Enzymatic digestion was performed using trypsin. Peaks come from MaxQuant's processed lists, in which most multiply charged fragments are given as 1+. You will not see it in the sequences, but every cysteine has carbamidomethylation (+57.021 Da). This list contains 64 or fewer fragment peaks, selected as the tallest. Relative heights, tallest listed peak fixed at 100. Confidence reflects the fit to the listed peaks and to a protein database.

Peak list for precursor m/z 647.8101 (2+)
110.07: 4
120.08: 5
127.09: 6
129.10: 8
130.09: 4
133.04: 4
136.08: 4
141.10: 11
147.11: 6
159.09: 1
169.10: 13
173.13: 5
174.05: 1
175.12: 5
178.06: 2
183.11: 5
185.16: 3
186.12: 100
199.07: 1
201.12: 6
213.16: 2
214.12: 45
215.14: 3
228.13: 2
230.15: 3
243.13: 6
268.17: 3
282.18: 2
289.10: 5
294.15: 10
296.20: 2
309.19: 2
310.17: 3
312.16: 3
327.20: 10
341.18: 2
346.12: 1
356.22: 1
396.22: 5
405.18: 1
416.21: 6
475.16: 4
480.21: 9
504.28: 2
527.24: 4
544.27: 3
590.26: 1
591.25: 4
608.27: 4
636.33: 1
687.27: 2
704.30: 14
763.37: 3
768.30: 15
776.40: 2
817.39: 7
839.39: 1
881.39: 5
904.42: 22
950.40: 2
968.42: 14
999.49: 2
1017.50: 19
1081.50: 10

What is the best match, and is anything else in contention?
NVLSICQGEM[Oxidation]K 99%

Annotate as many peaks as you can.
129.10 = y1-H2O, 130.09 = y1-NH3, 133.04 = imm. C(cam), 147.11 = y1, 173.13 = internal-LS-CO, 183.11 = internal-LS-H2O, 185.16 = internal-VL-CO, 186.12 = a2, 201.12 = internal-LS, 213.16 = internal-VL, 214.12 = b2, 230.15 = y2-CH4SO, 289.10 = internal-CQ, 294.15 = y2, 309.19 = b3-H2O, 310.17 = b3-NH3, 327.20 = b3, 346.12 = internal-CQG, 396.22 = b4-H2O, 405.18 = y3-H2O, 416.21 = y4-CH4SO, 475.16 = internal-CQGE, 480.21 = y4, 544.27 = y5-CH4SO, 590.26 = y5-H2O, 591.25 = y5-NH3, 608.27 = y5, 704.30 = y6-CH4SO, 768.30 = y6, 817.39 = y7-CH4SO, 881.39 = y7, 904.42 = y8-CH4SO, 968.42 = y8, 1017.50 = y9-CH4SO, 1081.50 = y9

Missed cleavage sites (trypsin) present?
Missed sites: 0.

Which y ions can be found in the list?
y1, y2, y4, y5, y6, y7, y8 and y9.

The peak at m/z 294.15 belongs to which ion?
The peak at m/z 294.15 is the ion y2, which here means the last 2 residues (MK), charge 1+.

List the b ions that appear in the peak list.
b2 and b3.